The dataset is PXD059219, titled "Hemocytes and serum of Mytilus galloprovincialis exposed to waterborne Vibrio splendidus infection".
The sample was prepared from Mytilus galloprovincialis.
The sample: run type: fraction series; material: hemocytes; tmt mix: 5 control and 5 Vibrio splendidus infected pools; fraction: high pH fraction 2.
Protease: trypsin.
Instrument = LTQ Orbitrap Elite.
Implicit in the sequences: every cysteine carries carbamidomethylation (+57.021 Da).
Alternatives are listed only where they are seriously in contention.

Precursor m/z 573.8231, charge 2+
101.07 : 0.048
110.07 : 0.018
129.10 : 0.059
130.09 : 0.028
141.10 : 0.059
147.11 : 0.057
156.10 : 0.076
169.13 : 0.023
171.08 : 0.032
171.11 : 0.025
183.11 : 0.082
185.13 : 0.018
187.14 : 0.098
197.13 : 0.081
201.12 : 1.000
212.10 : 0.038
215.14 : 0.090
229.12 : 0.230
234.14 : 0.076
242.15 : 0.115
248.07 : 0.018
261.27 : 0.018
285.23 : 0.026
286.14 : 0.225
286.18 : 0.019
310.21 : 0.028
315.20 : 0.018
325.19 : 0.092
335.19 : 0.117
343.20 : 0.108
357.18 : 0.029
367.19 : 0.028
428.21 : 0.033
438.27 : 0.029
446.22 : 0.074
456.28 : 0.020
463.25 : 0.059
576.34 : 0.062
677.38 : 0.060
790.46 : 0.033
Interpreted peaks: y1 +K 147.11, y2 +S 234.14, y3 +T 335.19, y4 +Q 463.25, y5 +L 576.34, y6 +T 677.38, y7 +L 790.46, b2 +DL 229.12, b3 +G 286.14, b4 +A 357.18, y1-H2O 129.10, y1-NH3 130.09, y4-NH3 446.22, a2 201.12, int(LG) 171.11, int(AL) 185.13, int(LT-CO) 187.14, int(LT-H2O) 197.13, int(LT) 215.14, int(LQ) 242.15, int(ALT) 286.18, int(TLQ-H2O) 325.19, int(TLQ) 343.20, int(LTLQ) 456.28, Imm-Q 101.07
Best candidate: DLGALTLQTSK
Chance of being right: 0.99
Modified residues: none; Formula: C49H87N13O18; Mass error: +2.1 ppm; Intensity explained: 84%; Cleavages seen: 9 of 10; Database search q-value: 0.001; Source protein: Profilin (MGAL_10B041021, A0A8B6FT25); Protein positions: 96-106; Neutral mass: 1145.632 Da